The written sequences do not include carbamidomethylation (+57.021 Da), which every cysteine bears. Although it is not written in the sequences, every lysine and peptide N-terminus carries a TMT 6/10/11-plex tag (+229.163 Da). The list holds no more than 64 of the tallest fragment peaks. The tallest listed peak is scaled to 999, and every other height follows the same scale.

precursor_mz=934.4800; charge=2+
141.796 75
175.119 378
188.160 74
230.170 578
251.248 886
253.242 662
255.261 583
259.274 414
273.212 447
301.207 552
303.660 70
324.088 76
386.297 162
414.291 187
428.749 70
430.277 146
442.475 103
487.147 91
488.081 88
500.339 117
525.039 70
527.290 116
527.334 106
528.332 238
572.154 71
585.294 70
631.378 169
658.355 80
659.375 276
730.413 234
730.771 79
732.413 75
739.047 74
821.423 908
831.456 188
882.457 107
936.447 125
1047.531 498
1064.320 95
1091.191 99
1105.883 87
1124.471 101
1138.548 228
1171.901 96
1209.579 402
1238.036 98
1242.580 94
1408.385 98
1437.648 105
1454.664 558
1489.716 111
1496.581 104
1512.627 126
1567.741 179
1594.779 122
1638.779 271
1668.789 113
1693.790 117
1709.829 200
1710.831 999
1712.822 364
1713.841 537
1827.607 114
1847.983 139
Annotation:
175.12,y1
430.28,y4
658.36,y6
821.42,y7
936.45,y8
1138.55,y10
1209.58,y11
1454.66,y13
1567.74,y14
301.21,b1
414.29,b2
528.33,b3
659.38,b4
730.41,b5
831.46,b6
1047.53,b8
527.29,y5-NH3
1437.65,y13-NH3
273.21,a1
386.30,a2
500.34,a3
631.38,a4
230.17,intact tag
Assignment: AINMATTDYNNALAR
Confidence: confident
Other candidates: none close
PTMs: only the fixed ones; Elemental formula: C76[13C]4H131N22[15N]O26S; Calculated monoisotopic mass: 1866.9461 Da; Bond coverage: 11 of 14; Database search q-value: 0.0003; From protein: RIB43A-like with coiled-coils protein 2 (MGAL_10B031858, A0A8B6FBZ7); Position in protein: 209-223; Organism: Mytilus galloprovincialis; Order taken from the database: A12-A14

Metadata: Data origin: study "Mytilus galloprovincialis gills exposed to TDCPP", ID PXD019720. organism=Mytilus galloprovincialis. Digestion enzyme: trypsin. Instrument for these spectra: LTQ Orbitrap Elite.